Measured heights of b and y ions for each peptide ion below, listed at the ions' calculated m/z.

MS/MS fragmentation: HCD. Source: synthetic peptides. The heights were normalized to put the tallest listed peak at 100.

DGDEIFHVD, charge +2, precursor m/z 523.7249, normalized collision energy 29
173.056 54 b2
288.083 60 b3
370.172 54 y3
417.125 34 b4
517.241 100 y4
630.325 54 y5
759.367 38 y6
874.394 18 y7

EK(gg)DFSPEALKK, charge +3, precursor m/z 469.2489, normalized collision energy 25
147.113 6 y1
230.168 3 y4++
275.208 5 y2
343.216 100 y6++
361.161 2 b5++
372.188 4 b2
386.732 11 y7++
388.292 8 y3
409.688 1 b6++
459.329 28 y4
460.266 6 y8++
474.209 1 b7++
487.215 3 b3
517.779 8 y9++
588.372 21 y5
630.317 2 b10++
634.283 6 b4
638.848 3 y10++
685.424 84 y6
721.315 14 b5
772.456 7 y7
947.411 1 b7
1034.552 1 y9
1131.532 1 b9

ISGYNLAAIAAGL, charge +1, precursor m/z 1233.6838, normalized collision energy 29
189.123 2 y2
201.123 2 b2
258.145 1 b3
260.160 3 y3
331.198 4 y4
421.208 3 b4
444.282 3 y5
515.319 3 y6
535.251 48 b5
648.335 22 b6
699.440 2 y8
719.372 36 b7
790.409 100 b8
903.493 35 b9
974.531 21 b10
1045.568 9 b11
1102.589 4 b12

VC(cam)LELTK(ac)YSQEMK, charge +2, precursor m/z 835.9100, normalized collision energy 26
147.113 9 y1
260.106 90 b2
278.153 12 y2
373.190 31 b3
407.196 8 y3
502.233 32 b4
535.254 10 y4
615.317 12 b5
622.286 44 y5
706.361 7 y11++
716.365 5 b6
785.350 63 y6
786.376 21 y12++
886.470 6 b7
955.455 51 y7
1049.534 5 b8
1056.503 100 y8
1136.566 2 b9
1169.587 72 y9
1298.630 70 y10
1393.667 6 b11
1411.714 70 y11

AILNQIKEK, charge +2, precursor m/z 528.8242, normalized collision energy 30
147.113 10 y1
185.128 63 b2
276.155 6 y2
298.213 12 b3
380.222 4 y6++
436.764 35 y7++
493.306 3 y8++
759.436 58 y6
872.520 100 y7
985.604 2 y8

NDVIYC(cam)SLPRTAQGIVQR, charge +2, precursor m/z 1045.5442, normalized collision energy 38
175.119 39 y1
230.077 55 b2
303.178 6 y2
329.146 100 b3
402.246 4 y3
442.230 23 b4
563.328 15 y10++
572.352 6 y5
605.293 8 b5
619.870 7 y11++
663.386 7 y12++
700.410 4 y6
743.401 5 y13++
771.447 8 y7
824.933 5 y14++
872.495 10 y8
881.475 2 y15++
931.009 70 y16++
988.523 1 y17++
1218.594 4 b10

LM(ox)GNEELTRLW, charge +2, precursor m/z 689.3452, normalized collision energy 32
205.097 16 y1
261.127 19 b2
318.148 4 b3
318.181 5 y2
432.191 2 b4
474.282 13 y3
530.758 8 b9++
561.234 3 b5
575.330 29 y4
587.300 3 b10++
632.803 2 y10++
688.414 28 y5
817.457 34 y6
946.499 24 y7
1060.509 17 b9
1117.564 100 y9
1173.593 3 b10
1264.599 4 y10